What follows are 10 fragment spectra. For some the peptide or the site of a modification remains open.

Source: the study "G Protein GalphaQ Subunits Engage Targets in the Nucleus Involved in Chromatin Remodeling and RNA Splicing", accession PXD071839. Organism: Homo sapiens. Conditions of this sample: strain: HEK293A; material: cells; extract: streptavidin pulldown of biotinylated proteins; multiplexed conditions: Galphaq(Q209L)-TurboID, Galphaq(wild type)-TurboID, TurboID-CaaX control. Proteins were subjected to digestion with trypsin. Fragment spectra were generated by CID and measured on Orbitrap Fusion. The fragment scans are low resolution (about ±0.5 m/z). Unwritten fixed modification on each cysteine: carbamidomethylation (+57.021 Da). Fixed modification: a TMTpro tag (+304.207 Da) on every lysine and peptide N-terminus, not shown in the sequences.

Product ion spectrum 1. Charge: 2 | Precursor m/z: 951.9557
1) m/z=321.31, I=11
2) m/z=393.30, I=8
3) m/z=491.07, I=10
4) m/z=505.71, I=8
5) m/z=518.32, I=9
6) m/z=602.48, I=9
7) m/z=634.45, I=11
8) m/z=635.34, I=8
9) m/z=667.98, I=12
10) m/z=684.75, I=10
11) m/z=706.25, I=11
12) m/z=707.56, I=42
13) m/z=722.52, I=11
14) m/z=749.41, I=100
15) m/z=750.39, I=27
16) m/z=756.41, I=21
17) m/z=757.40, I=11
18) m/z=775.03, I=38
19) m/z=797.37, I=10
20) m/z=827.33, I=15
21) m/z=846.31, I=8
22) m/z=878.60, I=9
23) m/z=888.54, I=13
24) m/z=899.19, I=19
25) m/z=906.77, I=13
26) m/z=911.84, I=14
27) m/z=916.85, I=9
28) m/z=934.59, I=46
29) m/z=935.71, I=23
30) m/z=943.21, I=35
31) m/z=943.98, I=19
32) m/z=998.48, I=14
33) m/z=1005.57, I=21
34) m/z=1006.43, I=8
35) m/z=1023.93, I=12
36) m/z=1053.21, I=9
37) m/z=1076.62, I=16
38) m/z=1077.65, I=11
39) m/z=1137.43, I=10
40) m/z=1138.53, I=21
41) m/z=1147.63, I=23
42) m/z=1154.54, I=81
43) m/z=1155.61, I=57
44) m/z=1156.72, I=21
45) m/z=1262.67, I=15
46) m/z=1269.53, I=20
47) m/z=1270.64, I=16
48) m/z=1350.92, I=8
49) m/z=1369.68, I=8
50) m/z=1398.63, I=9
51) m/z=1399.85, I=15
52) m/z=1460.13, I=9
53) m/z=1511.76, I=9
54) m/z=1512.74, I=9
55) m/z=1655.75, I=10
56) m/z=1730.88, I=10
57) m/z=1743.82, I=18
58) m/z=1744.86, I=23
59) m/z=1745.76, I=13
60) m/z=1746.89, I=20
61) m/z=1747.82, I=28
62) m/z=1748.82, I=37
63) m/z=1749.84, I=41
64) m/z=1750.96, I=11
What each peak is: {"y8+": 827.33, "y12+": 1154.54, "y13+ +D": 1269.53, "y14+ +E": 1398.63, "y15+ +I": 1511.76, "b3+ +SIE": 634.45, "b4+ +D": 749.41, "b6+ +QG": 934.59, "b7+ +A": 1005.57, "b8+ +A": 1076.62, "b9+ +A": 1147.63, "y7+ or y15++": 756.41, "precursor-H2O++": 943.21, "b4+ isotope": 750.39, "b6+ isotope": 935.71, "b7+ isotope": 1006.43, "b8+ isotope": 1077.65, "y12+ isotope": 1155.61, "y13+ isotope": 1270.64, "y15+ isotope": 1512.74}
Peptide call: SIEDQGAAAGGYCGSR [0.99]
Mods: only the fixed ones | Elemental formula: C71[13C]7H124N22[15N]2O29S | Calculated mass: 1901.8862 Da | Protein match: Neutral amino acid transporter B(0) (SLC1A5, Q15758) | Measured neutral mass: 1901.897 Da | Order not shown by the fragments: Q5-G6, G10-R16

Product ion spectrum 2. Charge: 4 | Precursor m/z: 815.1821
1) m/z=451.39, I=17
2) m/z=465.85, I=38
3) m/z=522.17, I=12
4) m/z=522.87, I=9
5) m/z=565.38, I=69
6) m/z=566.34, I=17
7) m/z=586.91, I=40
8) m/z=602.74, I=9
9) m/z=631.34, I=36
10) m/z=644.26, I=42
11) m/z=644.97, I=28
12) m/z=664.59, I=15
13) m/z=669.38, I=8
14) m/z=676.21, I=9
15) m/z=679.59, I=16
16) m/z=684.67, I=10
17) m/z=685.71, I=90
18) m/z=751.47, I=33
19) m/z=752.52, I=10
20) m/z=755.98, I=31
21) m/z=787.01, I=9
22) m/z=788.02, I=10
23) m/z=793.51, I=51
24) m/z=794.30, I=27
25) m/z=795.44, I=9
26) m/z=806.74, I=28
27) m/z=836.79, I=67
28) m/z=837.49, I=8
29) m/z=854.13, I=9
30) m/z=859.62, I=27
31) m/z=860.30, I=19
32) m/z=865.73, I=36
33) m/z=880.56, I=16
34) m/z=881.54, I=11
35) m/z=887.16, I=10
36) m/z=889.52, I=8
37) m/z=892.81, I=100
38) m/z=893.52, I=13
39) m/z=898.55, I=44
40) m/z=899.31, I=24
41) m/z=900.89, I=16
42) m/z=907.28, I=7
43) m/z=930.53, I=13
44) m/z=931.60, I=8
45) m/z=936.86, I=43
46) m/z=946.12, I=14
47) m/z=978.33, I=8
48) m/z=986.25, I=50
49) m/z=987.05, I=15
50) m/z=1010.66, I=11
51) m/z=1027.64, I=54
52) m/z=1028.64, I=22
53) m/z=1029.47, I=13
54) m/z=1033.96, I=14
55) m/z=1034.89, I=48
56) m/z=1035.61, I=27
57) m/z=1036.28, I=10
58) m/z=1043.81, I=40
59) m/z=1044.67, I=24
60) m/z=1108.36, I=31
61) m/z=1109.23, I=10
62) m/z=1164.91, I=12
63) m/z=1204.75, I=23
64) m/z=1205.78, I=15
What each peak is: {"y1+ +K": 451.39, "y2+ +N": 565.38, "y4+ +SV": 751.47, "y5+ +E": 880.56, "y8+ +PNL": 1204.75, "y9++ +Y": 684.67, "y10++ +K": 900.89, "y12++ +GN": 986.25, "y13++ +N[Deamidated]": 1043.81, "y14++ +E": 1108.36, "y15++ +L": 1164.91, "b4+": 793.51, "b5+ +H": 930.53, "b5++": 465.85, "b7++ +LE": 586.91, "b8++ +N[Deamidated]": 644.26, "b11++ +GNK": 946.12, "b11+++": 631.34, "b12++ +Y": 1027.64, "b12+++": 685.71, "b14+++ +PN": 755.98, "b16+++ +LE": 836.79, "y3+ or b3+": 664.59, "y17+++ or b17+++": 865.73, "y2+ isotope": 566.34, "y4+ isotope": 752.52, "y5+ isotope": 881.54, "b5+ isotope": 931.60, "y8+ isotope": 1205.78}
Peptide call: EETEHLEN[Deamidated]GNKYPNLESVNK [0.90]
Mods: deamidation on N8 | Elemental formula: C123[13C]21H228N30[15N]6O48 | Calculated mass: 3256.7033 Da | Protein match: Erbin (ERBIN, Q96RT1) | Measured neutral mass: 3256.699 Da | Order not shown by the fragments: E1-E4, G9-N10, P13-N14, S17-V18

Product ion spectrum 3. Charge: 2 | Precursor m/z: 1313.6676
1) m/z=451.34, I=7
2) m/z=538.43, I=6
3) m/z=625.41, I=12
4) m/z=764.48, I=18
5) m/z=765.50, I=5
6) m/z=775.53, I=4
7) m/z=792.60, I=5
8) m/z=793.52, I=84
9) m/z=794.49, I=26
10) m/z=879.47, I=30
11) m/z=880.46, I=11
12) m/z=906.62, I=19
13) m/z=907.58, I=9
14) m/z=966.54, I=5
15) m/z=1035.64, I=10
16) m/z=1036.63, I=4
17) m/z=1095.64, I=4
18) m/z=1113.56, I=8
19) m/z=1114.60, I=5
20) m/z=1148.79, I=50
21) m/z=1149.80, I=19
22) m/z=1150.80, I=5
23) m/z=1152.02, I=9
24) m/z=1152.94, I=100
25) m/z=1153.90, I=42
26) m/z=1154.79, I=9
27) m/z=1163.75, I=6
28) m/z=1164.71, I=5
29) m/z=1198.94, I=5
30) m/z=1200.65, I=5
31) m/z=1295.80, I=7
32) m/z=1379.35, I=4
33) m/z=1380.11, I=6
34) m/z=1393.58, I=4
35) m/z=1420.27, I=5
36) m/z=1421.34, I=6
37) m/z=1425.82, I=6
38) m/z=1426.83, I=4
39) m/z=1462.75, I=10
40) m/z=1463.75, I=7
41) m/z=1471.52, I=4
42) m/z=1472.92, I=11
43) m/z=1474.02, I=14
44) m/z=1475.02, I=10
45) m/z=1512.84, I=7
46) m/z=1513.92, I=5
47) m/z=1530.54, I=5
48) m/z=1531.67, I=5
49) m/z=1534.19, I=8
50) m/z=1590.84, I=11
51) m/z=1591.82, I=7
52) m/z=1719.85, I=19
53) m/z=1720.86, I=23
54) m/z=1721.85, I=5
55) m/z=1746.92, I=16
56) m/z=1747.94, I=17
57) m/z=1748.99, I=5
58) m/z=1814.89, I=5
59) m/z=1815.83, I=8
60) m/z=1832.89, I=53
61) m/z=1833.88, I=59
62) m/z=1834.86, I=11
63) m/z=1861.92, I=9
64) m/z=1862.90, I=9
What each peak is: {"y1+ +K": 451.34, "y2+ +S": 538.43, "y3+ +S": 625.41, "y5+ +PA": 793.52, "y6+ +L": 906.62, "y7+ +E": 1035.64, "y8+ +Q": 1163.75, "y10+ +DF": 1425.82, "y11+ +S": 1512.84, "y13+ +SF": 1746.92, "y14+ +D": 1861.92, "b5+": 764.48, "b6+ +D": 879.47, "b7+ +S": 966.54, "b8+ +F": 1113.56, "b9+ +S": 1200.65, "b11+ +DF": 1462.75, "b12+ +Q": 1590.84, "b13+ +E": 1719.85, "b14+ +L": 1832.89, "y5-H2O+": 775.53, "b8-H2O+": 1095.64, "b14-H2O+": 1814.89, "b14-NH3+": 1815.83, "b5+ isotope": 765.50, "y5+ isotope": 794.49, "b6+ isotope": 880.46, "y6+ isotope": 907.58, "y7+ isotope": 1036.63, "b8+ isotope": 1114.60, "y8+ isotope": 1164.71, "y10+ isotope": 1426.83, "b11+ isotope": 1463.75, "y11+ isotope": 1513.92, "b12+ isotope": 1591.82, "b13+ isotope": 1720.86, "y13+ isotope": 1747.94, "b14+ isotope": 1833.88, "y14+ isotope": 1862.90}
Peptide call: SGSLDDSFSDFQELPASSK with an M+1 precursor [0.99]
Mods: only the fixed ones | Elemental formula: C102[13C]14H179N23[15N]4O41 | Calculated mass: 2624.3103 Da | Protein match: Synergin gamma (SYNRG, Q9UMZ2) | Measured neutral mass: 2625.321 Da (M+1 peak) | Order not shown by the fragments: S1-D5, D10-F11, P15-A16

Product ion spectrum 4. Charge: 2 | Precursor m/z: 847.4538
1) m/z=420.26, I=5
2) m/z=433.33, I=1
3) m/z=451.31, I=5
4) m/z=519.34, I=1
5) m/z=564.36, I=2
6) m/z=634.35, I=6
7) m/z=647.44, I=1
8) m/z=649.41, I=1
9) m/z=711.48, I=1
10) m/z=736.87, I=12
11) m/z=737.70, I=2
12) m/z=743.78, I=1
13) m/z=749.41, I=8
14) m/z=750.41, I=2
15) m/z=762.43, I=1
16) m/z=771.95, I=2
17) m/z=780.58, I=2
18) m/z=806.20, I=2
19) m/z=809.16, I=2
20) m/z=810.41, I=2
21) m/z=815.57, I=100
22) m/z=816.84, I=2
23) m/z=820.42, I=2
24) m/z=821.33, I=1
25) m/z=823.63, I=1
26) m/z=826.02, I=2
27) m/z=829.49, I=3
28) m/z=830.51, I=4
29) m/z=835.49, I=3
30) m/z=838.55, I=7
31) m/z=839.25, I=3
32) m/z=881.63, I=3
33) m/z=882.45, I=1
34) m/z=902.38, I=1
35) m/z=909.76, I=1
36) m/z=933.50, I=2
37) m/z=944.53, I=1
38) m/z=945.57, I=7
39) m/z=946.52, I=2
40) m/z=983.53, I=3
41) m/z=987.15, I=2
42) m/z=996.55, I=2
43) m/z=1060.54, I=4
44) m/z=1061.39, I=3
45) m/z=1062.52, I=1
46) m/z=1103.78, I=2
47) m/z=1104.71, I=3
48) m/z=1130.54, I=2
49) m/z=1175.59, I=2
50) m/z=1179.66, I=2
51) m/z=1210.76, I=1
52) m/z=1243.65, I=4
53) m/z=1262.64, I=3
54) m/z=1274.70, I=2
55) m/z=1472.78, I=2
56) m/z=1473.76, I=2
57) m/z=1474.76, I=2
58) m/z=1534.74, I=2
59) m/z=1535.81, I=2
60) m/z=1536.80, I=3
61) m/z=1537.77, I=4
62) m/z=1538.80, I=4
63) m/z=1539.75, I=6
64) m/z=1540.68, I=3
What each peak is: {"y1+ +K": 451.31, "y3+ +M[Oxidation]I": 711.48, "y5+ +AY": 945.57, "y6+ +N[Deamidated]": 1060.54, "y8+ +VD": 1274.70, "b1+ +D": 420.26, "b3+ +VD": 634.35, "b4+ +N[Deamidated]": 749.41, "b5+ +A": 820.42, "b6+ +Y": 983.53, "b7+ +M[Oxidation]": 1130.54, "b8+ +I": 1243.65, "precursor-H2O++": 838.55, "b4+ isotope": 750.41, "b5+ isotope": 821.33, "y5+ isotope": 946.52, "y6+ isotope": 1061.39}
Peptide call: DVDN[Deamidated]AYM[Oxidation]IK [0.99]
Mods: deamidation on N4 and oxidation on M7 | Elemental formula: C62[13C]14H122N12[15N]4O24S | Calculated mass: 1692.8890 Da | Protein match: Keratin, type II cytoskeletal 2 epidermal (KRT2, P35908) | Measured neutral mass: 1692.893 Da | Order not shown by the fragments: V2-D3

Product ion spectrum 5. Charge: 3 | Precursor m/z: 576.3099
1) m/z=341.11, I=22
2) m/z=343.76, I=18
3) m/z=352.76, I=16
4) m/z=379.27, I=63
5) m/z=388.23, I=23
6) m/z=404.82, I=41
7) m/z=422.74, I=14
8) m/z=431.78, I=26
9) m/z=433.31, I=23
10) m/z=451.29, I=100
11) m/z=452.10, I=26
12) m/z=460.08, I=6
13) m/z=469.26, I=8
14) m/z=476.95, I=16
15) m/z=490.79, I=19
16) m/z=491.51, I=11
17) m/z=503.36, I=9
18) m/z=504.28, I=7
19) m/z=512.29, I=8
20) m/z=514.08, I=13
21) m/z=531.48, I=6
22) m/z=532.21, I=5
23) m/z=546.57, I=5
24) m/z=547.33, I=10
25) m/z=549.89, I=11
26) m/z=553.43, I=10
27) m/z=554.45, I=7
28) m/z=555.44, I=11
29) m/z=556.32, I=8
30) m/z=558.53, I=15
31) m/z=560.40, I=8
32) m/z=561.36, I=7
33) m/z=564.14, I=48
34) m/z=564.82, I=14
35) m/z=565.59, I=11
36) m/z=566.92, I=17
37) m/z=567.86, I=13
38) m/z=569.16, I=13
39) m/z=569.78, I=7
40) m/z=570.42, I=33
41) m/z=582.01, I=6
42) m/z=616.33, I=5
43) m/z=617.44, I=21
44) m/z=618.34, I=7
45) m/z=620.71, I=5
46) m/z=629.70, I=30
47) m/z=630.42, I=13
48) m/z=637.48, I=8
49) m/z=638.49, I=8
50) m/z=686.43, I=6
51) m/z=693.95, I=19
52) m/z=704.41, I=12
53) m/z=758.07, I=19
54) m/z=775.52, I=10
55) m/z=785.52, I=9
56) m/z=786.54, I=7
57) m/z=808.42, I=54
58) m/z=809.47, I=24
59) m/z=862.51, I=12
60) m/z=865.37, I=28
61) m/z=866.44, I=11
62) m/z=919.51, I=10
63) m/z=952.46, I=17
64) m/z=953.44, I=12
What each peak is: {"y4+": 341.11, "y5+ +Q": 469.26, "y8+ +PEL": 808.42, "y8++": 404.82, "y9+ +G": 865.37, "y10+ +S": 952.46, "y10++": 476.95, "y11++ +A": 512.29, "b4+": 617.44, "b5+ +S": 704.41, "b6+ +A": 775.52, "b7+ +S": 862.51, "b8+ +G": 919.51, "b12++": 693.95, "b14++ +GA": 758.07, "b5-H2O+": 686.43, "b2+ or y9++": 433.31, "b8-H2O++ or y5-H2O+": 451.29, "precursor-H2O+++": 570.42, "b4+ isotope": 618.34, "y8+ isotope": 809.47, "y9+ isotope": 866.44, "y10+ isotope": 953.44}
Peptide call: AGAISASGPELQGAGH [0.99]
Mods: only the fixed ones | Elemental formula: C67[13C]7H120N20[15N]2O25 | Calculated mass: 1725.8971 Da | Protein match: Neuroblast differentiation-associated protein AHNAK (AHNAK, Q09666) | Measured neutral mass: 1725.908 Da | Order not shown by the fragments: A1-I4, P9-L11, G13-A14, G15-H16

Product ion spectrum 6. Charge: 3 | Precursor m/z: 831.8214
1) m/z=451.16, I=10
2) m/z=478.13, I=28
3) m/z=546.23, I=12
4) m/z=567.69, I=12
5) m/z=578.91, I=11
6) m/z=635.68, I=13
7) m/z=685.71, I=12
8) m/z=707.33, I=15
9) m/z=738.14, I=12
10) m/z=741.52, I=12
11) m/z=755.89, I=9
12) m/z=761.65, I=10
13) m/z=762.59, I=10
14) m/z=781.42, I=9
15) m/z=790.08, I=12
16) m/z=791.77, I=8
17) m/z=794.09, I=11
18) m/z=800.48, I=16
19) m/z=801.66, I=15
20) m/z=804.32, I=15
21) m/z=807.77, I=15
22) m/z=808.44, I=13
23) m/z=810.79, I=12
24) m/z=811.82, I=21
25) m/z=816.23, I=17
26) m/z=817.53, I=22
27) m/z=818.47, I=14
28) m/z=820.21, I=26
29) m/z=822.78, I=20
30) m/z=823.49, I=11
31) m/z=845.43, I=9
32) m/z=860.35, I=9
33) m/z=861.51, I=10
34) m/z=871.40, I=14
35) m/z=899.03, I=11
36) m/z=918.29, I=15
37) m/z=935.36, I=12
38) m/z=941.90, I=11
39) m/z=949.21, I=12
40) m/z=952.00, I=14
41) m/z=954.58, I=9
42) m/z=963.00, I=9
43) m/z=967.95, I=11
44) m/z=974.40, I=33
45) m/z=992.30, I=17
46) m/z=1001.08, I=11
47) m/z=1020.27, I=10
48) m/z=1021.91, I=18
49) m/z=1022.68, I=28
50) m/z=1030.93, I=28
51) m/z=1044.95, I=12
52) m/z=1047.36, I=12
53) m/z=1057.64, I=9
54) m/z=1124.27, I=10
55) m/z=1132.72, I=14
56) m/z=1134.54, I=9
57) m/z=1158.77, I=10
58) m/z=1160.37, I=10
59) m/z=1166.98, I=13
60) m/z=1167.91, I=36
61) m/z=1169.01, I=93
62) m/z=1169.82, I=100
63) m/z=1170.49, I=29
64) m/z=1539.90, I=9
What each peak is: {"y3+ +AKK": 954.58, "y5++ +SD": 578.91, "y6++ +L": 635.68, "y12++": 974.40, "y13++ +I": 1030.93, "b2+ +QI": 546.23, "y1+ or y7-H2O+++": 451.16, "b13++ or y13-H2O++": 1021.91}
Peptide call: QISQAYEVLSDAKK with an M+1 precursor [0.30]; else QISQ[Deamidated]AYEVLSDAKK [0.10]; else GSRGVVPRDMPLNIFVK [0.10]
Measured neutral mass: 2492.442 Da (M+1 peak)

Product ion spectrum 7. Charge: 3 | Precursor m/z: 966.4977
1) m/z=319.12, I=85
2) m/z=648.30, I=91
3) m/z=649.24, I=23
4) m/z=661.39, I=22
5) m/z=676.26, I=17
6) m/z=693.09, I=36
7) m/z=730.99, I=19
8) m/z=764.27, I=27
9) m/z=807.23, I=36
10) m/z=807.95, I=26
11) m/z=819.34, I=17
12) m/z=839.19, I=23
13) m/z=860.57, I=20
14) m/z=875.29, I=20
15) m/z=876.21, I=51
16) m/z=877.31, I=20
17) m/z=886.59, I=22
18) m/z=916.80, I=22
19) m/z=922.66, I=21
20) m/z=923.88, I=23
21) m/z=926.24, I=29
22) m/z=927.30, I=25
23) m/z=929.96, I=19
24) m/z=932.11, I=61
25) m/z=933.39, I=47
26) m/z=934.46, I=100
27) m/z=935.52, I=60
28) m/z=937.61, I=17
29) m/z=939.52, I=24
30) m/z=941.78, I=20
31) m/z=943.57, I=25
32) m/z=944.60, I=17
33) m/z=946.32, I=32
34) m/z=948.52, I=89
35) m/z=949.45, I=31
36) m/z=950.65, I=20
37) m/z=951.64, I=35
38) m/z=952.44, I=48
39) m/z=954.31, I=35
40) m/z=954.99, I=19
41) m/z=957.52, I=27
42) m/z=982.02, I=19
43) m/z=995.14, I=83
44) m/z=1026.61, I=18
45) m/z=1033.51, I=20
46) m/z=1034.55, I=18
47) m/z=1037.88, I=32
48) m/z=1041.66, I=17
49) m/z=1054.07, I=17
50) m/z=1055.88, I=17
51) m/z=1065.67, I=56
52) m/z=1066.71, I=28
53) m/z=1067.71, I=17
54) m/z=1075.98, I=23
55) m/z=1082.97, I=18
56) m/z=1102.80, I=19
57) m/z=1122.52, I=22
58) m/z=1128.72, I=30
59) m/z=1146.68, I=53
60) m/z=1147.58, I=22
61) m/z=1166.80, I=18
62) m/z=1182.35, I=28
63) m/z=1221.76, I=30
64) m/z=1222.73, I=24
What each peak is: {"y5+": 693.09, "y6+ +A": 764.27, "y8+ +GL": 934.46, "y9+ +V": 1033.51, "y10+ +L": 1146.68, "y17++": 916.80, "b4+": 661.39, "b6+ +YQ": 952.44, "b7+ +I": 1065.67, "b8+ +G": 1122.52, "b9+ +V": 1221.76, "b13++": 819.34, "b14++ +L": 876.21, "b16++ +LV": 982.02, "b19++ +GLA": 1102.80, "y8+ isotope": 935.52, "b7+ isotope": 1066.71, "y10+ isotope": 1147.58, "b9+ isotope": 1222.73}
Peptide call: GEAVYQIGVEDN[Deamidated]GLLVGLAEEEMR with an M+1 precursor [0.80]; else GEAVYQIGVEDNGLLVGLAEEEMR with an M+2 precursor [0.10]
Protein match: GTP-binding protein 2 (GTPBP2, Q9BX10) | Measured neutral mass: 2896.471 Da (M+1 peak)

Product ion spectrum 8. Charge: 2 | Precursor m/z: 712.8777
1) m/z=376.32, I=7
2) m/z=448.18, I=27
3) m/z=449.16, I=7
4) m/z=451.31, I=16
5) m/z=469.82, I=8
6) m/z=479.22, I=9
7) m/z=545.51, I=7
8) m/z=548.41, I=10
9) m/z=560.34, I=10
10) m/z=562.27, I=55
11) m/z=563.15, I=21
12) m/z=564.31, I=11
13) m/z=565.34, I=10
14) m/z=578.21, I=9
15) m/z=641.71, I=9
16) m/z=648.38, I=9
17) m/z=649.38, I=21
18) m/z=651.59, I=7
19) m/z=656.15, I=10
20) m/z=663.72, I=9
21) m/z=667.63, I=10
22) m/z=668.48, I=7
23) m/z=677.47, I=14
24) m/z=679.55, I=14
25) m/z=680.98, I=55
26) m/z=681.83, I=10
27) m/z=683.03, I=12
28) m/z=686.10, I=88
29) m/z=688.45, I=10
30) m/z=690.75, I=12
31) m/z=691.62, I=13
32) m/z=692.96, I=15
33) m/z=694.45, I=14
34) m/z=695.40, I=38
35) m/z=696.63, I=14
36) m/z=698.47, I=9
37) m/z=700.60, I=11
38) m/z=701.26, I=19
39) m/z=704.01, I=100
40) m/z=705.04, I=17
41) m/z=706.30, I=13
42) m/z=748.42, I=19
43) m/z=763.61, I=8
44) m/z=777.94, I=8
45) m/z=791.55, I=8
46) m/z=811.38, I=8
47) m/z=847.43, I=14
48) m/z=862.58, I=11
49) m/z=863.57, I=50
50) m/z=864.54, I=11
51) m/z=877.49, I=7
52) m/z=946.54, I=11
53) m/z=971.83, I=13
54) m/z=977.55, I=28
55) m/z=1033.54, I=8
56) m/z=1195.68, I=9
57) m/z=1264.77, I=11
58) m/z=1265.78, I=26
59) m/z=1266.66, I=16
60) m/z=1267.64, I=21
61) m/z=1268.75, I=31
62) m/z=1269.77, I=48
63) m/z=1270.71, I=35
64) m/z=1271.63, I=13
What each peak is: {"y3+ +CIR": 448.18, "y4+ +N": 562.27, "y7+ +AVN[Deamidated]": 847.43, "y8+ +V": 946.54, "y9+ +S": 1033.54, "b2+ +SS": 479.22, "b3+ +V": 578.21, "b4+ +A": 649.38, "b5+ +V": 748.42, "b6+ +N[Deamidated]": 863.57, "b7+ +N": 977.55, "b3-H2O+": 560.34, "a2+": 451.31, "precursor-H2O++": 704.01, "y3+ isotope": 449.16, "y4+ isotope": 563.15, "b6+ isotope": 864.54}
Peptide call: SSVAVN[Deamidated]NCIR [0.90]; else SSVAVNN[Deamidated]CIR [0.10]
Mods: deamidation on N6 | Elemental formula: C52[13C]7H102N16[15N]2O20S | Calculated mass: 1423.7414 Da | Measured neutral mass: 1423.741 Da | Order not shown by the fragments: C8-R10

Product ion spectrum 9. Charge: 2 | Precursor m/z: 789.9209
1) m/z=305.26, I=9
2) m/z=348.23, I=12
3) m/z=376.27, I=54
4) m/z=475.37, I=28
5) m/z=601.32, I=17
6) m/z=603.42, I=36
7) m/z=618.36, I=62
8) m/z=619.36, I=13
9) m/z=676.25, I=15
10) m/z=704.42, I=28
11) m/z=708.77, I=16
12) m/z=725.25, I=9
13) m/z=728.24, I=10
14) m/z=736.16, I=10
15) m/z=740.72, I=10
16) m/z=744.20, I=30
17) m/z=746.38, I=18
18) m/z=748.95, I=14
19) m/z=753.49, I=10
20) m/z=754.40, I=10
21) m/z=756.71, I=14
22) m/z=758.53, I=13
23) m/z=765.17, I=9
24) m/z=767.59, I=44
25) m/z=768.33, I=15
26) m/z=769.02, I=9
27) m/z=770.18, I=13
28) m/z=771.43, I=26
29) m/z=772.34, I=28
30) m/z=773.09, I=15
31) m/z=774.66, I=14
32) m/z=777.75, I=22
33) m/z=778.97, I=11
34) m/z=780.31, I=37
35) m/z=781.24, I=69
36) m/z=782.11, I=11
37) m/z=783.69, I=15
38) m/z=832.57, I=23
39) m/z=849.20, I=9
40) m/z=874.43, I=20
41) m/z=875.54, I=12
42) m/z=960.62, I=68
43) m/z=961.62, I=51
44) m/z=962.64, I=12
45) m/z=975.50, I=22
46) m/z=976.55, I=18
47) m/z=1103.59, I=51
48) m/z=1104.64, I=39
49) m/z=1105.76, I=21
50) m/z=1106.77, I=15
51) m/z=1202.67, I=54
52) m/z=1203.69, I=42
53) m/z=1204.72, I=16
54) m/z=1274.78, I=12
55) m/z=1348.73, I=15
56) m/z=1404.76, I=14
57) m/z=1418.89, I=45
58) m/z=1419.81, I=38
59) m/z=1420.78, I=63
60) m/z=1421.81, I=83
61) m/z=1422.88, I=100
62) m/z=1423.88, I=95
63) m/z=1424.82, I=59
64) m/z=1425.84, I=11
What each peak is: {"y5+": 618.36, "y6+ +Q": 746.38, "y7+ +Q": 874.43, "y8+ +T": 975.50, "y9+ +Q": 1103.59, "y10+ +V": 1202.67, "b1+ +A": 376.27, "b2+ +V": 475.37, "b3+ +Q": 603.42, "b4+ +T": 704.42, "b5+ +Q": 832.57, "b6+ +Q": 960.62, "y5-NH3+": 601.32, "a1+": 348.23, "precursor-H2O++": 780.31, "y5+ isotope": 619.36, "y7+ isotope": 875.54, "b6+ isotope": 961.62, "y9+ isotope": 1104.64, "y10+ isotope": 1203.69}
Peptide call: AVQTQQPCSVR with an M+1 precursor [0.80]; else AVQTQQ[Deamidated]PCSVR [0.10]; else AVQTQ[Deamidated]QPCSVR [0.05]
Protein match: Serine/threonine-protein kinase WNK2 (WNK2, Q9Y3S1) | Measured neutral mass: 1577.827 Da (M+1 peak)

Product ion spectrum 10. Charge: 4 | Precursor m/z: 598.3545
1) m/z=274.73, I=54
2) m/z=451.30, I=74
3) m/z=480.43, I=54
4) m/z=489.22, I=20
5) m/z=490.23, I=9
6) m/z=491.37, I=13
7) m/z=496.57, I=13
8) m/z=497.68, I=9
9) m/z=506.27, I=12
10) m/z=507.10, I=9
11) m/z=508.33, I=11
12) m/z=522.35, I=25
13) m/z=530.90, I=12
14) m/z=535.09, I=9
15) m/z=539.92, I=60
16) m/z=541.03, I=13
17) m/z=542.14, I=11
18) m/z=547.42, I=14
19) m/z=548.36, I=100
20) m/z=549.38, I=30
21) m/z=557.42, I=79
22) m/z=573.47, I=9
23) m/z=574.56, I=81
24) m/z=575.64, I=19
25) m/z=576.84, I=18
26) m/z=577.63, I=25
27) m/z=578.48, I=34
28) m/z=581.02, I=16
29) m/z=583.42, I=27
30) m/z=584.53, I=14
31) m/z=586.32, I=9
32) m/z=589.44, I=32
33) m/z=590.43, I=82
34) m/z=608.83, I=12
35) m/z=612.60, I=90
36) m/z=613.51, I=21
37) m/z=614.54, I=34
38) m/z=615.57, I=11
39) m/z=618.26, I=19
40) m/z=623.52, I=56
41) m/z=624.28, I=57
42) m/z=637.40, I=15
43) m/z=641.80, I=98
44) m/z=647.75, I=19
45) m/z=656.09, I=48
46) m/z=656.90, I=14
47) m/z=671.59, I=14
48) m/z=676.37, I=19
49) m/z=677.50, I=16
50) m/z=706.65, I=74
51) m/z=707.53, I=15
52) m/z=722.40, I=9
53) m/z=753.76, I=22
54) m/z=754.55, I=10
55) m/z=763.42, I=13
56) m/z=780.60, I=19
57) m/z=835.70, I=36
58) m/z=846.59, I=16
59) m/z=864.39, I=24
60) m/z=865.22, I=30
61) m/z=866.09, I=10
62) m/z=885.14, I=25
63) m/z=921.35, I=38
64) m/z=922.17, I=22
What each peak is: {"y1+ +K": 451.30, "y2+ +P": 548.36, "y2++": 274.73, "y9++": 612.60, "y10++ +S": 656.09, "y11++ +T": 706.65, "b2+ +AL": 489.22, "b9++": 539.92, "b10++ +S": 583.42, "b14++": 780.60, "b17++ +PAL": 921.35, "b10-H2O++": 574.56, "b7+ or b16++": 864.39, "b2+ isotope": 490.23, "y2+ isotope": 549.38}
Peptide call: ALSSGGSITSPPLSPALPK with an M+2 precursor [0.90]
Mods: only the fixed ones | Elemental formula: C95[13C]14H184N22[15N]4O32 | Calculated mass: 2387.3921 Da | Protein match: GRB10-interacting GYF protein 2 (GIGYF2, Q6Y7W6) | Measured neutral mass: 2389.389 Da (M+2 peak) | Order not shown by the fragments: A1-L2, S3-I8, P11-S14, P15-L17